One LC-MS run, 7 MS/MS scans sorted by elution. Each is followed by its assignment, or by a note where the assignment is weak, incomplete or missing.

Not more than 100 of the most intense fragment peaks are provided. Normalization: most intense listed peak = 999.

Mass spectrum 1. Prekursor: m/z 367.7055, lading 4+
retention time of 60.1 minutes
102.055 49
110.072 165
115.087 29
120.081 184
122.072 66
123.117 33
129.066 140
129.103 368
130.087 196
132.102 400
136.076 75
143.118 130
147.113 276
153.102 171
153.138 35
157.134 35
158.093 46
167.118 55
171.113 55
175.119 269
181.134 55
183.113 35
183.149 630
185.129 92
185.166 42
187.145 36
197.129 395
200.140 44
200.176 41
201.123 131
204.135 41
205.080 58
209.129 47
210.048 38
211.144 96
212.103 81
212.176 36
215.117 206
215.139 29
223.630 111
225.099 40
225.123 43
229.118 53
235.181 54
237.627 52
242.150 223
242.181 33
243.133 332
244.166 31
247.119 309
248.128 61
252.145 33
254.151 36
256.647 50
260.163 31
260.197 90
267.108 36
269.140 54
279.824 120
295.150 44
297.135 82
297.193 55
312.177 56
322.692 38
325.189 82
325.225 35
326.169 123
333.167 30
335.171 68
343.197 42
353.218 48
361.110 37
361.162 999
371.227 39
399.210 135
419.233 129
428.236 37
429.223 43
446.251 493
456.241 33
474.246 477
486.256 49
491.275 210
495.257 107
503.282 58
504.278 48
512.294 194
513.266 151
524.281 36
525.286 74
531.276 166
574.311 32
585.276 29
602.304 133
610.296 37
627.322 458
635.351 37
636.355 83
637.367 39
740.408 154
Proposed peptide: KVDSTVPIDISHR selected as M+1, confident
Modified residues: none; Species: Caenorhabditis elegans
Identified fragments: 175.119 -> y1; 312.177 -> y2; 399.210 -> y3; 512.294 -> y4; 256.647 -> y4²⁺; 627.322 -> y5; 740.408 -> y6; 419.233 -> y7²⁺; 279.824 -> y7³⁺; 343.197 -> b3; 531.276 -> b5; 158.093 -> y1-NH3; 295.150 -> y2-NH3; 610.296 -> y5-NH3; 211.144 -> b2-NH3; 325.189 -> b3-H2O; 326.169 -> b3-NH3; 513.266 -> b5-H2O; 200.176 -> a2; 503.282 -> a5; 110.072 -> H immonium

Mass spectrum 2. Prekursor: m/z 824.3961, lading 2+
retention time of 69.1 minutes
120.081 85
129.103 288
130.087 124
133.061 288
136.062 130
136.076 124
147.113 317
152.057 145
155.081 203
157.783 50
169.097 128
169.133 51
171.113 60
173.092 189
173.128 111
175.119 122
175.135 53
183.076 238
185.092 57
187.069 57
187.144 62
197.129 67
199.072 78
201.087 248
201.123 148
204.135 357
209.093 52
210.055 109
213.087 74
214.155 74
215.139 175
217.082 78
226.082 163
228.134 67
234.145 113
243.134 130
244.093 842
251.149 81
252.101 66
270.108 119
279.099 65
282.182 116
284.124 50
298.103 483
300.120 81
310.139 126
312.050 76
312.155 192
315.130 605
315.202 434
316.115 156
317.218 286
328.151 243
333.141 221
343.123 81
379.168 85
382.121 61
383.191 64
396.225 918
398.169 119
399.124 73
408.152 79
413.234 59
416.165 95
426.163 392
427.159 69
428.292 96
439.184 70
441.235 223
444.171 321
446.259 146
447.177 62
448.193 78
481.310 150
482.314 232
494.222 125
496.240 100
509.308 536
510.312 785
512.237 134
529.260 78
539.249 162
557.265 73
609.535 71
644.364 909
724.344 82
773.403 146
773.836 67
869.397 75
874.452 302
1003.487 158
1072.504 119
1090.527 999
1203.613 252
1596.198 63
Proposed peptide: EADQISETEPTELGK selected as M+1, confident
Modified residues: none; Species: Caenorhabditis elegans
Identified fragments: 147.113 -> y1; 204.135 -> y2; 317.218 -> y3; 446.259 -> y4; 644.364 -> y6; 773.403 -> y7; 874.452 -> y8; 1003.487 -> y9; 1090.527 -> y10; 1203.613 -> y11; 201.087 -> b2; 316.115 -> b3; 444.171 -> b4; 129.103 -> y1-H2O; 130.087 -> y1-NH3; 1072.504 -> y10-H2O; 183.076 -> b2-H2O; 298.103 -> b3-H2O; 426.163 -> b4-H2O; 539.249 -> b5-H2O; 173.092 -> a2; 310.139 -> TEP-H2O internal; 315.130 -> ADQ internal; 328.151 -> TEP internal; 441.235 -> PTEL internal

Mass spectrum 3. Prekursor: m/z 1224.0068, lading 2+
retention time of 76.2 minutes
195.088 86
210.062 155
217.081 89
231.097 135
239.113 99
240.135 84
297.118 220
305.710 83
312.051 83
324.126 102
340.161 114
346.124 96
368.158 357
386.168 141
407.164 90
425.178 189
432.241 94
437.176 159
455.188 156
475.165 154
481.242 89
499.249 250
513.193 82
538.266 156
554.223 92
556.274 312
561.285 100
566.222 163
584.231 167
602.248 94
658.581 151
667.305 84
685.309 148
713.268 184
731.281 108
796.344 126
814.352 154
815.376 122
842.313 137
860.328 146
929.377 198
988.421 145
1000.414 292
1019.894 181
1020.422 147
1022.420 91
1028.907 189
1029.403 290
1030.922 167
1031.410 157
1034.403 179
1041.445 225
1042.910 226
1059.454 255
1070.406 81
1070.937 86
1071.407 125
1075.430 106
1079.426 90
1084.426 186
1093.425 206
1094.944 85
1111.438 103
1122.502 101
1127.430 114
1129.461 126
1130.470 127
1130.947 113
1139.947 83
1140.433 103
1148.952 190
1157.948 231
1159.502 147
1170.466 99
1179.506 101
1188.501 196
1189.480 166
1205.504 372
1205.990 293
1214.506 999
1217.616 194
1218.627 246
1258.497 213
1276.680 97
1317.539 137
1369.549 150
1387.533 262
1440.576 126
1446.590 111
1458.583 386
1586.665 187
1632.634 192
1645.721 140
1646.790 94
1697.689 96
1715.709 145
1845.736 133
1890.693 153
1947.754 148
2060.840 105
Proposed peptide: EGAGASEEEKAEEEADEEGHTEL selected as M+1, confident
Modified residues: none; Species: Caenorhabditis elegans
Identified fragments: 499.249 -> y4; 556.274 -> y5; 685.309 -> y6; 814.352 -> y7; 929.377 -> y8; 1000.414 -> y9; 1129.461 -> y10; 1258.497 -> y11; 1387.533 -> y12; 1458.583 -> y13; 1586.665 -> y14; 1715.709 -> y15; 2060.840 -> y18; 1030.922 -> y18²⁺; 1094.944 -> y20²⁺; 1130.470 -> y21²⁺; 386.168 -> b5; 602.248 -> b7; 731.281 -> b8; 860.328 -> b9; 988.421 -> b10; 1059.454 -> b11; 1188.501 -> b12; 1317.539 -> b13; 1446.590 -> b14; 1632.634 -> b16; 1947.754 -> b19; 1042.910 -> b20²⁺; 1093.425 -> b21²⁺; 1157.948 -> b22²⁺; 481.242 -> y4-H2O; 538.266 -> y5-H2O; 667.305 -> y6-H2O; 796.344 -> y7-H2O; 1111.438 -> y10-H2O; 1369.549 -> y12-H2O; 1440.576 -> y13-H2O; 1697.689 -> y15-H2O; 1022.420 -> y18-NH3²⁺; 297.118 -> b4-H2O; 368.158 -> b5-H2O; 455.188 -> b6-H2O; 584.231 -> b7-H2O; 713.268 -> b8-H2O; 842.313 -> b9-H2O; 1041.445 -> b11-H2O; 1034.403 -> b20-NH3²⁺; 1084.426 -> b21-H2O²⁺; 1148.952 -> b22-H2O²⁺; 1214.506 -> p-H2O²⁺; 195.088 -> GH internal; 217.081 -> SE internal; 231.097 -> TE internal; 239.113 -> HT internal; 346.124 -> SEE internal; 425.178 -> EGHT internal; 475.165 -> SEEE internal

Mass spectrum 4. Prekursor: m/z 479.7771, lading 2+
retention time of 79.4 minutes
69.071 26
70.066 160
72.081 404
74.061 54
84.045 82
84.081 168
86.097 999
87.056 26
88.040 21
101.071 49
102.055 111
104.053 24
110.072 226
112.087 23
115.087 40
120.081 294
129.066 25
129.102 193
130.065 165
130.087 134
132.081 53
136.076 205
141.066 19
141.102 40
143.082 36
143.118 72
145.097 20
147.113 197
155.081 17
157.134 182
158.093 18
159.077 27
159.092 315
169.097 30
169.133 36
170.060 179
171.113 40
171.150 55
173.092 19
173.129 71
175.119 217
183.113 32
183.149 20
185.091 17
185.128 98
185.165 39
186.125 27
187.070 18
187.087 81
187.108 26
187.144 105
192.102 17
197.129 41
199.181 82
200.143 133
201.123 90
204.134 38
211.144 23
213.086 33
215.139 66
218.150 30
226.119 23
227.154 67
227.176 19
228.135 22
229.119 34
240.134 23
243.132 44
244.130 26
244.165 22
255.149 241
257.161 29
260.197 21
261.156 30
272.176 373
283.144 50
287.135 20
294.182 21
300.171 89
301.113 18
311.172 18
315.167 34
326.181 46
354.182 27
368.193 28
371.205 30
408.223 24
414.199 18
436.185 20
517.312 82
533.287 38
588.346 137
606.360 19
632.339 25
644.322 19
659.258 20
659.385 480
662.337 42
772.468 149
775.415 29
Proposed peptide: WLAAGSVVR, confident
Modified residues: none; Precursor error: +0.0 ppm
Identified fragments: 175.119 -> y1; 517.312 -> y5; 588.346 -> y6; 659.385 -> y7; 772.468 -> y8; 300.171 -> b2; 371.205 -> b3; 158.093 -> y1-NH3; 257.161 -> y2-NH3; 272.176 -> a2; 226.119 -> GSV-H2O internal; 244.130 -> GSV internal; 287.135 -> AAGS internal; 315.167 -> AGSV internal; 72.081 -> V immonium; 86.097 -> L/I immonium; 112.087 -> R-NH3 immonium; 159.092 -> W immonium

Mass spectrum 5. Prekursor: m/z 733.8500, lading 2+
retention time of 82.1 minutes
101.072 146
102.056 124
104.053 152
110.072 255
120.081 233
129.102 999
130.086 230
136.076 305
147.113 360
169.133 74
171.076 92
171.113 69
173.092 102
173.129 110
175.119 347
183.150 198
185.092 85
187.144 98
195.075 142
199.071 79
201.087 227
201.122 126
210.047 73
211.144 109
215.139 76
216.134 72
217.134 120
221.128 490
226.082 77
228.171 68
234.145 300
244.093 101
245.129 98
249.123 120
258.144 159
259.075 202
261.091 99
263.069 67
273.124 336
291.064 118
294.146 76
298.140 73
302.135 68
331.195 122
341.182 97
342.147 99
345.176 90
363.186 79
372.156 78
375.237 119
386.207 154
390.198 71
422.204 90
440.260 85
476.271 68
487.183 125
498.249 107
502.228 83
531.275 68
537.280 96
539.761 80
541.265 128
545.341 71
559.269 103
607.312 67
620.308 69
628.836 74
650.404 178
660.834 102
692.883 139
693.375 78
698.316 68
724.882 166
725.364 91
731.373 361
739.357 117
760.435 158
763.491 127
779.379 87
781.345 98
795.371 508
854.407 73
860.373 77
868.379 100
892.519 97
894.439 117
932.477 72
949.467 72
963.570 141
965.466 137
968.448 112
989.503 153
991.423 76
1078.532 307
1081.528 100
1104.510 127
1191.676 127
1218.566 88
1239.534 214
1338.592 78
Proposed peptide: KVC(+57.02)EDLN(+0.98)MLESK, leaning
Identified fragments: 147.113 -> y1; 234.145 -> y2; 363.186 -> y3; 476.271 -> y4; 607.312 -> y5; 1239.534 -> y10; 1338.592 -> y11; 228.171 -> b2; 991.423 -> b8; 1104.510 -> b9; 129.102 -> y1-H2O; 130.086 -> y1-NH3; 216.134 -> y2-H2O; 345.176 -> y3-H2O; 211.144 -> b2-NH3; 102.056 -> E immonium; 104.053 -> M immonium

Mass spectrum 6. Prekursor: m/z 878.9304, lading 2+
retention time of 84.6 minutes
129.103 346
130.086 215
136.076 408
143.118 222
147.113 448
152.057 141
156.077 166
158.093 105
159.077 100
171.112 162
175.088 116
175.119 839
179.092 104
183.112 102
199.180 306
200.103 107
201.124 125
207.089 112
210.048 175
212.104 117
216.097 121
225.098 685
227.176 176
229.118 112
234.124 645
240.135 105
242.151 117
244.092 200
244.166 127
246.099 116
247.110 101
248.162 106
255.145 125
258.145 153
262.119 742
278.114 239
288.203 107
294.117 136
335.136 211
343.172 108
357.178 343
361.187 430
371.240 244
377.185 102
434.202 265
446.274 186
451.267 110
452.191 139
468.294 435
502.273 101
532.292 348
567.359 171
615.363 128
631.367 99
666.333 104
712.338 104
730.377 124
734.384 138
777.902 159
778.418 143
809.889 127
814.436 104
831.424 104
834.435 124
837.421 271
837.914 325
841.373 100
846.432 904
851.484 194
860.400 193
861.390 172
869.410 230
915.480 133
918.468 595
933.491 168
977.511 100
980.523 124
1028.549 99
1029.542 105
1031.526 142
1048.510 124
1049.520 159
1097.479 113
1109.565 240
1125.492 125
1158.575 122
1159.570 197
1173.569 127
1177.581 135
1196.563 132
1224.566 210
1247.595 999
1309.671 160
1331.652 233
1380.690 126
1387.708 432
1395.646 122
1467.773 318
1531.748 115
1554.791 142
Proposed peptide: HSSASLEEHFVPM(+15.99)LR selected as M+1, fairly confident; or HSSASLEEHFVP(+15.99)MLR selected as M+1, doubtful
Too few site-determining ions to place the modification firmly.
Modified residues: oxidation on M13; Species: Caenorhabditis elegans
Identified fragments (best match): 175.119 -> y1; 288.203 -> y2; 532.292 -> y4; 631.367 -> y5; 778.418 -> y6; 915.480 -> y7; 1173.569 -> y9; 1531.748 -> y13; 809.889 -> y14²⁺; 225.098 -> b2; 712.338 -> b7; 841.373 -> b8; 1125.492 -> b10; 1224.566 -> b11; 158.093 -> y1-NH3; 371.240 -> y3-CH4SO; 468.294 -> y4-CH4SO; 567.359 -> y5-CH4SO; 851.484 -> y7-CH4SO; 1554.791 -> y14-CH4SO; 777.902 -> y14-CH4SO²⁺; 207.089 -> b2-H2O; 294.117 -> b3-H2O; 452.191 -> b5-H2O; 1196.563 -> a11; 846.432 -> p-CH4SO²⁺; 869.410 -> p-H2O²⁺

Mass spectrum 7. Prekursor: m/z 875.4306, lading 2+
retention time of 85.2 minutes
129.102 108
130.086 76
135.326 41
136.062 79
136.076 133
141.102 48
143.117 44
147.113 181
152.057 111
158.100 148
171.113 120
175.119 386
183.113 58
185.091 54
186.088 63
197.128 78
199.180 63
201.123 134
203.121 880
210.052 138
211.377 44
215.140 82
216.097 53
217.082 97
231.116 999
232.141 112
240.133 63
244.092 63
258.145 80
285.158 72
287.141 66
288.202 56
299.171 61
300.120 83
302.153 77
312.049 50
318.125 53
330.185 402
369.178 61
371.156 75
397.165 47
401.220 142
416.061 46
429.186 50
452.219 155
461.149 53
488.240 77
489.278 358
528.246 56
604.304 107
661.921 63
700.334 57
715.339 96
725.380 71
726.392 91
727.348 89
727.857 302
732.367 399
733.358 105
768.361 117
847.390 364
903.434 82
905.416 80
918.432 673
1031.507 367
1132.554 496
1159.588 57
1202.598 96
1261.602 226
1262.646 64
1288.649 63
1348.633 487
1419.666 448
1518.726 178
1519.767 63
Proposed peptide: MVVASETIADQDSNIR selected as M+1, confident
Modified residues: none; Species: Caenorhabditis elegans
Identified fragments: 175.119 -> y1; 288.202 -> y2; 489.278 -> y4; 604.304 -> y5; 732.367 -> y6; 847.390 -> y7; 918.432 -> y8; 1031.507 -> y9; 1132.554 -> y10; 1261.602 -> y11; 1348.633 -> y12; 1419.666 -> y13; 1518.726 -> y14; 231.116 -> b2; 330.185 -> b3; 401.220 -> b4; 715.339 -> y6-NH3; 700.334 -> b7-H2O; 203.121 -> a2; 143.117 -> VA-CO internal; 171.113 -> VA internal; 197.128 -> TI-H2O internal; 215.140 -> TI internal; 216.097 -> DQ-CO internal; 217.082 -> SE internal; 240.133 -> VAS-H2O internal; 244.092 -> DQ internal; 258.145 -> VAS internal

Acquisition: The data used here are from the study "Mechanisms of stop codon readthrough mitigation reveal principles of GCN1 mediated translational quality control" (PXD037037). Species listed for the study: Caenorhabditis elegans and Homo sapiens. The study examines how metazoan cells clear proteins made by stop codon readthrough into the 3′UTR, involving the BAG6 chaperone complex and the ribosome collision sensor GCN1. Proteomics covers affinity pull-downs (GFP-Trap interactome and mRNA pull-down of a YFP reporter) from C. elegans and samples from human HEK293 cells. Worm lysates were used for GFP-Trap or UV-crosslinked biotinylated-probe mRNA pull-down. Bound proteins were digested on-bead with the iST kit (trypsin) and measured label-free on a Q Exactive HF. Enzyme used for proteolysis: trypsin. Peptides were fragmented with HCD and the spectra were recorded on Q Exactive HF.